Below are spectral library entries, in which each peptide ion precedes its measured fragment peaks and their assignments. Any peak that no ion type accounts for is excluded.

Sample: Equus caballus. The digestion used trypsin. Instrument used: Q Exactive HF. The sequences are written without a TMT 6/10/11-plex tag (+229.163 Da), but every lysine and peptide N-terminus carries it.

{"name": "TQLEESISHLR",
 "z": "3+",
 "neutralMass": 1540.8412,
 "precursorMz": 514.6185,
 "peakList": [[110.072,1.00,"imm H"],[230.170,0.61,"whole tag"],[459.276,0.46,"b2"],[512.294,0.31,"y4"],[175.119,0.22,"y1"],[572.360,0.21,"b3"],[701.402,0.17,"b4"],[712.409,0.15,"y6"],[173.128,0.12,"internal-SI-CO"],[841.452,0.11,"y7"],[225.098,0.10,"internal-SH"],[331.218,0.10,"b1"],[625.377,0.08,"y5"],[288.203,0.08,"y2"],[544.365,0.07,"a3"],[830.444,0.07,"b5"],[425.261,0.07,"y3"],[917.478,0.05,"b6"],[431.281,0.05,"a2"],[823.441,0.04,"y7-H2O"],[338.182,0.04,"internal-ISH"],[970.494,0.04,"y8"],[495.267,0.04,"y4-NH3"],[441.266,0.04,"b2-H2O"],[899.467,0.04,"b6-H2O"],[158.092,0.03,"y1-NH3"],[213.134,0.03,"y3²⁺"],[408.235,0.03,"y3-NH3"],[256.650,0.03,"y4²⁺"],[201.123,0.03,"internal-SI"]]}
Estimated confidence: very strong, 99%